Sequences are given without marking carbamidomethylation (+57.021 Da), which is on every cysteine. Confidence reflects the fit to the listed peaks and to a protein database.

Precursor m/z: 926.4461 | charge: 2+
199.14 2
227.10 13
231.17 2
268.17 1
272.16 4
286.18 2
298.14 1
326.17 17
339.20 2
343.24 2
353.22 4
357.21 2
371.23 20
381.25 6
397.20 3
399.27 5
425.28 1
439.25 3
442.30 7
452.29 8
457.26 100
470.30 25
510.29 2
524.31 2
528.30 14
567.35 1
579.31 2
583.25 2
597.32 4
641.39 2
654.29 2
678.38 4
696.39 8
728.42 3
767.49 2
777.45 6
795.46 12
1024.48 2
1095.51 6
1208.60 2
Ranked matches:
  GISEEQIAEQLACFEK, 90%
Modified residues: only the fixed ones | Precursor mass error: +3.0 ppm | Bond coverage: 5 of 15 | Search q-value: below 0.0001 | Residues the ladder does not order: G1-Q6, E9-L11, C13-K16
What each peak is: 1095.51 is y9 | 1208.60 is y10 | 1024.48 is y8 | 654.29 is y5 | 583.25 is y4

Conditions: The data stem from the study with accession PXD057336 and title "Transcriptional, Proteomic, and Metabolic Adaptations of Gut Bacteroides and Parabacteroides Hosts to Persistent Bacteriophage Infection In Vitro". Proteins were proteolysed with trypsin. Which instrument and fragmentation? Orbitrap Exploris 480 and HCD.